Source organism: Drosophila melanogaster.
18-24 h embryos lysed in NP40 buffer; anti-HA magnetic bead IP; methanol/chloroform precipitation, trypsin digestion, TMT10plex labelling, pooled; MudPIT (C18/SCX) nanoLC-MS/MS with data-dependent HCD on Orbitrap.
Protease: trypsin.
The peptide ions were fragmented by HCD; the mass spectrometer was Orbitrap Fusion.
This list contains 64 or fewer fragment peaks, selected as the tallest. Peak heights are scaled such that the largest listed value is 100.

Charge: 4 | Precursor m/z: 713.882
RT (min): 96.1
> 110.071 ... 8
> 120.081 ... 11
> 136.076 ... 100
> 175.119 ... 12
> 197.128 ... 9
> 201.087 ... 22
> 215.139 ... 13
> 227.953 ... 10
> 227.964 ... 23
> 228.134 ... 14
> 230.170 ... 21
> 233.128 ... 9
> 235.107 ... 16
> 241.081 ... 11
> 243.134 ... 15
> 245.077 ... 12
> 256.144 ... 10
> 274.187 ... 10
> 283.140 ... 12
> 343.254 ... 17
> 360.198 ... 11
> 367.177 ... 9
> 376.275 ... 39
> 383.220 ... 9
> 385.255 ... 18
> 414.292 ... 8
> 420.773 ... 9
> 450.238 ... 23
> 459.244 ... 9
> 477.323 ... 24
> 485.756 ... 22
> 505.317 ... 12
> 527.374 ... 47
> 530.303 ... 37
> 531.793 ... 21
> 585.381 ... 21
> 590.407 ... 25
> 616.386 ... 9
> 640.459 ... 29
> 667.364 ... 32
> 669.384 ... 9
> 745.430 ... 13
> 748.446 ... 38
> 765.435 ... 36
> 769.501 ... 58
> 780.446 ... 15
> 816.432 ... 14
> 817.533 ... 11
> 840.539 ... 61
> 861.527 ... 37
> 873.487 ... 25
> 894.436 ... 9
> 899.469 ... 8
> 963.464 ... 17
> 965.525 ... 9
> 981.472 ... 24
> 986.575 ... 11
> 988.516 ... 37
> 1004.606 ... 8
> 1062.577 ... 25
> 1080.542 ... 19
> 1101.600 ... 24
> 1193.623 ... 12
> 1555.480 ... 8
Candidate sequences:
  (+229.16)-LALIEAYAELEEDTPGQIHGIANR (prob. 0.99)
Matched intensity: 41% | Cleavages seen: 13 of 23 | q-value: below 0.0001
Explained peaks: 175.119: y1+; 360.198: y3+; 530.303: y5+; 667.364: y6+; 780.446: y7+; 965.525: y9+; 1062.577: y10+; 531.793: y10++; 343.254: b1+; 414.292: b2+; 527.374: b3+; 640.459: b4+; 769.501: b5+; 840.539: b6+; 283.140: internal PGQ; 110.071: imm. H; 136.076: imm. Y; 230.170: whole tag